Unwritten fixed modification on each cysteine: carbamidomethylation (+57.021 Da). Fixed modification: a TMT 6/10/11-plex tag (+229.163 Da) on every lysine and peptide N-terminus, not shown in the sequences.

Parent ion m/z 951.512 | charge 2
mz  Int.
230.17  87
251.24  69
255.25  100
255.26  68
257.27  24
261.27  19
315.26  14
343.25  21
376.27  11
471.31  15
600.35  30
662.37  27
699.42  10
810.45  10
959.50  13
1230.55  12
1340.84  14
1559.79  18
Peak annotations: [(230.17, "whole tag"), (315.26, "a1"), (343.25, "b1"), (376.27, "y1"), (471.31, "b2"), (600.35, "b3"), (699.42, "b4"), (959.50, "b6")]
Assignment: IQEVMEMTSTFK
Assignment confidence: very high, 99%
Modified residues: only the fixed ones
Molecular formula: C78[13C]8H142N16[15N]2O25S2
Calculated mass: 1901.0044 Da
Explained intensity: 36%
Cleavages seen: 6 of 11
Protein: long-chain-fatty-acid--CoA ligase (A0A3Q2E6S1)
Protein positions: 572-583
Residues the ladder does not order: M5-E6, M7-F11

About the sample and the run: Sample species: Cyprinodon variegatus. Recorded for this sample: run type: fraction series; material: liver; sex: male; TMT mix: 5 ethinyl estradiol 100 ng/L pools and 5 solvent control (DMSO) pools; time: 7 days exposure. The digestion used trypsin. Instrument used: LTQ Orbitrap Elite.